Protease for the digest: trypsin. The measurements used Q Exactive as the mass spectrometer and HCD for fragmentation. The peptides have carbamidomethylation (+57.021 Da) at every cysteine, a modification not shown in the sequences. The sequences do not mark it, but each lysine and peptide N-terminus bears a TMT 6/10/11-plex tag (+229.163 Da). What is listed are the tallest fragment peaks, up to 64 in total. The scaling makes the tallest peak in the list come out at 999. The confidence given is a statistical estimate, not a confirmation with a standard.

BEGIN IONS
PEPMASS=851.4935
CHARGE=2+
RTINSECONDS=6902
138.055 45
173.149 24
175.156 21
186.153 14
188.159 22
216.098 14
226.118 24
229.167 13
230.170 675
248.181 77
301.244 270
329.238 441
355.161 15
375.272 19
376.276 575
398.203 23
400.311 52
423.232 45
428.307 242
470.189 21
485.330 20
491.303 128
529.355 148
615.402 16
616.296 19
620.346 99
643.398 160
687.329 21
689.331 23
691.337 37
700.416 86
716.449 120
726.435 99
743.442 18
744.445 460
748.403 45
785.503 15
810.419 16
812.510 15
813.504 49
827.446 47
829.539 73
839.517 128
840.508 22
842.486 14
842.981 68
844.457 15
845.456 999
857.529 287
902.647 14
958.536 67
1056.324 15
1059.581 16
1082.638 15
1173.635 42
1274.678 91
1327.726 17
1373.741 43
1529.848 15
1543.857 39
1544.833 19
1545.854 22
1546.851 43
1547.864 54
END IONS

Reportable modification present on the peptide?
No, none.

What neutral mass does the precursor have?
1700.972 Da, which is the difference m/z − 1.00728 multiplied by 2.

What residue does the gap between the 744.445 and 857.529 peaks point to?
The difference is 113.084, which corresponds to leucine or isoleucine (L/I), residue mass 113.084.

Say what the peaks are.
int. TN (216.098), int. PQ (226.118), whole tag (230.170), a1+ (301.244), b1+ (329.238), int. PQE (355.161), y1+ (376.276), a2+ (400.311), y5++ (423.232), b2+ (428.307), int. PQED (470.189), y2+ (491.303), b3+ (529.355), a4+ (615.402), y3+ (620.346), b4+ (643.398), a5+ (716.449), b5-H2O+ (726.435), b5+ (744.445), y4+ (748.403), y5-H2O+ (827.446), a6+ (829.539), b6-H2O+ (839.517), b6-NH3+ (840.508), precursor-H2O++ (842.486), precursor-NH3++ (842.981), y5+ (845.456), b6+ (857.529), y6+ (958.536), y7+ (1059.581), b8+ (1082.638), y8+ (1173.635), y9+ (1274.678), y10+ (1373.741)

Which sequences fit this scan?
VVTNTIPQEDK
Match confidence: 0.99
Next best: none

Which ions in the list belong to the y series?
y1, y2, y3, y4, y5, y6, y7, y8, y9 and y10.